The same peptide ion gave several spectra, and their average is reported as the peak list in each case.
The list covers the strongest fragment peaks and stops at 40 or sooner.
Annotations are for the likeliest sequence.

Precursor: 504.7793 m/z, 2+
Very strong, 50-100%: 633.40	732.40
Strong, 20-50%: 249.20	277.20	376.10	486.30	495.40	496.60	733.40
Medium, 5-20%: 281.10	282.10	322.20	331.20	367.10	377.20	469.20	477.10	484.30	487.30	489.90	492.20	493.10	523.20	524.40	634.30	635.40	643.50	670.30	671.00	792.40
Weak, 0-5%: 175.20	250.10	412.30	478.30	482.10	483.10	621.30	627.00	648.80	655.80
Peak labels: y(1) = 175.20, y(4) = 486.30, y(5) = 633.40, y(6) = 732.40, b(2) = 277.20, b(3) = 376.10, b(4) = 523.20, y(4)-NH3 = 469.20, a(2) = 249.20, p-NH3 2+ = 496.60, b(3) iso1 = 377.20, y(4) iso1 = 487.30, y(5) iso1 = 634.30, y(6) iso1 = 733.40
Peptide call: YLVFPVDR, 95%
Elemental formula: C49H73N11O12

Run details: Sampled organism(s): Schizosaccharomyces pombe. MS/MS fragmentation: CID. MS2 resolution: low (0.5 m/z tolerance).